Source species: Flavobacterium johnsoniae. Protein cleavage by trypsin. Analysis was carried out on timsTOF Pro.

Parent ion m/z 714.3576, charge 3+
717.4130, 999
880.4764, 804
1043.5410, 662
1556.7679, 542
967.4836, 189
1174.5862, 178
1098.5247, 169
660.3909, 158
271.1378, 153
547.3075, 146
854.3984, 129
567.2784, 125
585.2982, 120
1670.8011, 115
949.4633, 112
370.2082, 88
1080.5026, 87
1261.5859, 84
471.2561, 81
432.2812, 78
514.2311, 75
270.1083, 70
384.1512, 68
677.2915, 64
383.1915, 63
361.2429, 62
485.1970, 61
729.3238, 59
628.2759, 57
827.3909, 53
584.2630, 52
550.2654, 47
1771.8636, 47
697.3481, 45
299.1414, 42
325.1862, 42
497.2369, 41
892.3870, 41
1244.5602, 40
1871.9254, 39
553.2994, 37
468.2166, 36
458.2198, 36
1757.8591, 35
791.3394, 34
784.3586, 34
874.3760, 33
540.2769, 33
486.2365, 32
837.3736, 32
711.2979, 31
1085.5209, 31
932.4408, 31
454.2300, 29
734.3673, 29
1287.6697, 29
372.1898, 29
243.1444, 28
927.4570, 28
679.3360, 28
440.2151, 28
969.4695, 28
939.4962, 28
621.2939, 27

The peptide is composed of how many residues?
20 amino acid residues.

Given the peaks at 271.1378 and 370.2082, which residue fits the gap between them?
A residue mass of 99.0684, that of valine (V), matches the observed gap of 99.0704.

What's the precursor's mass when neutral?
By the relation M = (m/z − 1.00728) × 3, M is 2140.051 Da.

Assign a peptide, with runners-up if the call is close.
GNVVTNPGDLMYYGIDATIK, 99%

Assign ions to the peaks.
243.1444: a3
270.1083: internal-PGD
271.1378: b3
361.2429: y3
370.2082: b4
383.1915: internal-PGDL
384.1512: internal-NPGD
432.2812: y4
454.2300: b5-NH3
471.2561: b5
497.2369: internal-YYGI
514.2311: internal-PGDLM
547.3075: y5
585.2982: b6
660.3909: y6
677.2915: internal-PGDLMY
717.4130: y7
827.3909: y15-NH3^2
837.3736: b9-NH3
854.3984: b9
880.4764: y8
927.4570: y17-NH3^2
967.4836: b10
1043.5410: y9
1098.5247: b11
1174.5862: y10
1244.5602: b12-NH3
1261.5859: b12
1287.6697: y11
1556.7679: y14
1670.8011: y15
1771.8636: y16

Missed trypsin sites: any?
No, none.